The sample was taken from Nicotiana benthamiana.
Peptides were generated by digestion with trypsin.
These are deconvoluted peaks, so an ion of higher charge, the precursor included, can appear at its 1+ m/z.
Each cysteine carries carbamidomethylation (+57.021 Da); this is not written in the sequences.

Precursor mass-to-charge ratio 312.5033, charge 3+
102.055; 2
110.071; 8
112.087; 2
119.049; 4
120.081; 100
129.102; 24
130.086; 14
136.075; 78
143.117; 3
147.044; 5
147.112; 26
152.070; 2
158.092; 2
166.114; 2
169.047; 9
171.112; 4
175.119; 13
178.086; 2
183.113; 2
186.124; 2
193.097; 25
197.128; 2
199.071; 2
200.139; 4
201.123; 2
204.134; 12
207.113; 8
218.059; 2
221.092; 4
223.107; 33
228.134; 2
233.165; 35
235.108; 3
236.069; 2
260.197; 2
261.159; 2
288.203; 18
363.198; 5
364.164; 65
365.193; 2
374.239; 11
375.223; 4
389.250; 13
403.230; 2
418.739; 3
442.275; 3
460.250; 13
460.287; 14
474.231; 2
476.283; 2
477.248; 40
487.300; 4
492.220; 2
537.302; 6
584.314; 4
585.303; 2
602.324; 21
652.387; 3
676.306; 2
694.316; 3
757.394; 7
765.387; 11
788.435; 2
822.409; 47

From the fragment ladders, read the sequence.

Neutral mass 934.488 Da (precursor m/z 312.5033, 3+).

y series, read from the C-terminus, beginning at water plus a proton (19.018):
y1 147.112: +128.094 = K
y? 487.300: +340.188 = a stretch of undetermined residues
y? 602.324: +115.024 = D
y? 765.387: +163.063 = Y
y? 822.409: +57.022 = G
Last y -> MH+ (whole peptide): 113.09 = L/I

Sequence with mass gaps: LGYD(340.188 Da)K. Each L may be isoleucine.

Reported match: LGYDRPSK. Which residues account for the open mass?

340.188: RPS, 340.186 by calculation
Peptide mass: 934.487 Da (calculated).

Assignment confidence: 0.99
Fragment ions: imm. Y 136.075, y7+ 822.409, y1+ 147.112, y1-H2O+ 129.102, y5+ 602.324, y1-NH3+ 130.086, y6+ 765.387, y4+ 487.300, b2+ 171.112, y5-H2O+ 584.314, a2+ 143.117, y5-NH3+ 585.303, imm. R-NH3 112.087, GYDR internal 492.220